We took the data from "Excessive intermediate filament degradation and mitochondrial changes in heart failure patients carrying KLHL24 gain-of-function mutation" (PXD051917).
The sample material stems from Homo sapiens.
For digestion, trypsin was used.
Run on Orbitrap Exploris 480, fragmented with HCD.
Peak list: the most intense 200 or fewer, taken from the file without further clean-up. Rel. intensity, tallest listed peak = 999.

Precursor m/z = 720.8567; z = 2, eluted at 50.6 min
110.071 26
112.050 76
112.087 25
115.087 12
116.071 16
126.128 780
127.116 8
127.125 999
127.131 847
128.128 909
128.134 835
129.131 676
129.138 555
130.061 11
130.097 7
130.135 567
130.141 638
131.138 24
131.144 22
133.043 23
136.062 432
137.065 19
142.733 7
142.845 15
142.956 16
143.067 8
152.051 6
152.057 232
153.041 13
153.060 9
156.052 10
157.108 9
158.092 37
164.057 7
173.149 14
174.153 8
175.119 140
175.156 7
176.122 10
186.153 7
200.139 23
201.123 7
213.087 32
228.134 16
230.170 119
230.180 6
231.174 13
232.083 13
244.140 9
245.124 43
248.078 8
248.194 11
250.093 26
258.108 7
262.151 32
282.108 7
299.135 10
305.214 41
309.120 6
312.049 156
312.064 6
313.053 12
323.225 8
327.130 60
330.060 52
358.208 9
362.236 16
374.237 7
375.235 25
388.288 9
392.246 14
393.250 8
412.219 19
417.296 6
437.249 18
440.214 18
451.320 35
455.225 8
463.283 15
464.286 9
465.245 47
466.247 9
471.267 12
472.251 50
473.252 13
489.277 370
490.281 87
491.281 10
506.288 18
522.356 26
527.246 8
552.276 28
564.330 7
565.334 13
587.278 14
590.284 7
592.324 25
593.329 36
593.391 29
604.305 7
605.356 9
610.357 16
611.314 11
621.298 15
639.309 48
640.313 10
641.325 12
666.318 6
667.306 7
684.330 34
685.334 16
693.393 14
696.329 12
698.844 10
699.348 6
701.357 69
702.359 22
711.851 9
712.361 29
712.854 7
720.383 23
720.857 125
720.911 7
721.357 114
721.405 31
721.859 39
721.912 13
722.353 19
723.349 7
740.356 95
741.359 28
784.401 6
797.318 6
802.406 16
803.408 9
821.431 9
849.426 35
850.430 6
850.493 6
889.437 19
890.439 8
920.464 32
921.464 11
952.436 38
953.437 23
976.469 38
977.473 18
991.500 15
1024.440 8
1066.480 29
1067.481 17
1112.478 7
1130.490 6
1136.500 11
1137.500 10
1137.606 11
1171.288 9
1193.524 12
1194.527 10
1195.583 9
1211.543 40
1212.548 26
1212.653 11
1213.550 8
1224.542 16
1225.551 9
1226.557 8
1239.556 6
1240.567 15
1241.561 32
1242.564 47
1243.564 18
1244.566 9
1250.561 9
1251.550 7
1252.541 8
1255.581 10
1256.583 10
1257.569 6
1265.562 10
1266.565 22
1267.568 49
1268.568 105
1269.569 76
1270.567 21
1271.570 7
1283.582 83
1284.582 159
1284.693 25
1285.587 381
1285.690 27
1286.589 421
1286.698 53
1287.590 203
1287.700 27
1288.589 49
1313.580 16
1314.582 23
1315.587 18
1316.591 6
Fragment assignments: immonium R-NH3 (112.087) | reporter ion (126.128) | reporter ion (127.125) | reporter ion (127.131) | reporter ion (128.128) | reporter ion (128.134) | reporter ion (129.131) | reporter ion (129.138) | reporter ion (130.135) | reporter ion (130.141) | reporter ion (131.138) | reporter ion (131.144) | immonium C(cam) (133.043) | y1-H2O (157.108) | y1-NH3 (158.092) | y1 (175.119) | y1 13C (176.122) | y2-H2O (244.140) | y2-NH3 (245.124) | y2 (262.151) | whole tag (305.214) | internal-PDN (327.130) | y3-NH3 (358.208) | y3 (375.235) | a1 (437.249) | internal-PDNL (440.214) | b1 (465.245) | b1 13C (466.247) | y4-H2O (471.267) | y4-NH3 (472.251) | y4-NH3 13C (473.252) | y4 (489.277) | y4 13C (490.281) | y4 13C2 (491.281) | internal-PDNLS (527.246) | b2 (552.276) | y5-NH3 (587.278) | y5 (604.305) | a3 (611.314) | b3-H2O (621.298) | b3 (639.309) | b3 13C (640.313) | y6-NH3 (684.330) | y6-NH3 13C (685.334) | y6 (701.357) | y6 13C (702.359) | precursor-H2O 2+ (711.851) | a4 (712.361) | precursor 2+ (720.857) | precursor 2+ 13C (721.357) | precursor 2+ 13C2 (721.859) | b4 (740.356) | b4 13C (741.359) | y7-H2O (784.401) | y7 (802.406) | y7 13C (803.408) | y8 (889.437) | y8 13C (890.439) | b6 (952.436) | b6 13C (953.437) | y9 (976.469) | y9 13C (977.473) | b7 (1066.480) | b7 13C (1067.481)
Peptide matches: {"[+304.2071]-C[+57.0215]SSTPDNLSR": "99%"}
Mods: a TMTpro tag on the N-terminus and carbamidomethylation on C1
Calculated mass: 1439.6999 Da
Intensity explained: 67%
Backbone bonds with an ion: 9 of 9
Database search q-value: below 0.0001
Protein match: Calmodulin-regulated spectrin-associated protein 1 (CAMSAP1, Q5T5Y3)
Taxon: Homo sapiens
Probable second peptide in the scan: [+304.2071]-GTEQEAAK[+304.2071], 2+, precursor 721.41. Ions: y1 (451.320) | b2 (463.283) | y2 (522.356) | b3 (592.324) | y3 (593.391) | b4 (720.383) | b5 (849.426) | y5 (850.493) | b6 (920.464) | b7 (991.500)